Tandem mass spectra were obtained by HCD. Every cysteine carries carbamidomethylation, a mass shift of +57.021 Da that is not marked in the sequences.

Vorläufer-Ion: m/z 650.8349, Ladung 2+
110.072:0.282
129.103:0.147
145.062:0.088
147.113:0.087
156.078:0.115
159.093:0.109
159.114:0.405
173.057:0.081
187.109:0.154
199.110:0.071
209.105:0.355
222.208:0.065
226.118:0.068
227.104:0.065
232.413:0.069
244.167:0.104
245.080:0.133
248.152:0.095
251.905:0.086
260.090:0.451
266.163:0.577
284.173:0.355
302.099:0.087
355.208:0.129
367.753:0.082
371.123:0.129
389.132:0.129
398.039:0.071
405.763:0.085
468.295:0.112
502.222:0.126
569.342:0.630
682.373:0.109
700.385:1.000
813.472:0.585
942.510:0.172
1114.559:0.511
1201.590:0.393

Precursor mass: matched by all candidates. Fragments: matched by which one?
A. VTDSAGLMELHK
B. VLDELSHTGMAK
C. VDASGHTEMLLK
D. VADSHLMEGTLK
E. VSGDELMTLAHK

VSGDELMTLAHK, option E.

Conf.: 0.99
Annotation: 147.113 y1 +K, 284.173 y2 +H, 355.208 y3 +A, 468.295 y4 +L, 569.342 y5 +T, 700.385 y6 +M, 813.472 y7 +L, 942.510 y8 +E, 1114.559 y10 +GD, 1201.590 y11 +S, 187.109 b2 +VS, 129.103 y1-H2O, 266.163 y2-H2O, 682.373 y6-H2O, 226.118 b3-H2O, 159.114 a2, 145.062 internal SG, 173.057 internal GD, 209.105 internal AH, 245.080 internal DE, 260.090 internal SGD, 302.099 internal GDE, 389.132 internal SGDE, 110.072 immonium H